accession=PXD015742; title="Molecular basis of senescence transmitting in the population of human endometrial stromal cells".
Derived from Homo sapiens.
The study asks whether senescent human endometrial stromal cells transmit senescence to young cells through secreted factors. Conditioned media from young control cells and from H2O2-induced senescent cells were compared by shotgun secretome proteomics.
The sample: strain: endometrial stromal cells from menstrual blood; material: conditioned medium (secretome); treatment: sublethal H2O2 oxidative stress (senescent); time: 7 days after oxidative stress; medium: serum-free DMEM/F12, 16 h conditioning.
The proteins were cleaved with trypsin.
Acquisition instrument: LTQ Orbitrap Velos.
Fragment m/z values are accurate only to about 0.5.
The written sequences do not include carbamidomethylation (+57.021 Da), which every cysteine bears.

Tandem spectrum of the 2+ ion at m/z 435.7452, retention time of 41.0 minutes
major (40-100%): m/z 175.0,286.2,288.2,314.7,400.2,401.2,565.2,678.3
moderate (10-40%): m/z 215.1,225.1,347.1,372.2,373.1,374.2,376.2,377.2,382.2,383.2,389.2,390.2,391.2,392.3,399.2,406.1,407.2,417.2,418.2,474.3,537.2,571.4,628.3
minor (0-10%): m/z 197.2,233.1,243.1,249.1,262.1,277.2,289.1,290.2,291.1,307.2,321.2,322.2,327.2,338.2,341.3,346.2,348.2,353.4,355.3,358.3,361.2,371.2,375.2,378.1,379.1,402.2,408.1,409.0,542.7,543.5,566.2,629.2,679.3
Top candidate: EIGPWLR
Assignment confidence: near certain
Mods: none | Precursor mass error: -0.1 ppm | Intensity explained: 46% | From protein: Semaphorin-5A (SEMA5A, Q13591) | Position in protein: 42-48 | Measured neutral mass: 869.476 Da
Peak identities: y5²⁺ (314.7), b6-H2O (678.3), y2 (288.2), b5-H2O (565.2), y4²⁺ (286.2), y1 (175.0), y5 (628.3), y3 (474.3), b2-H2O (225.1), a2 (215.1), y4 (571.4), y6²⁺ (371.2), b2 (243.1), b5-H2O isotope (566.2), b6-H2O isotope (679.3), y5 isotope (629.2)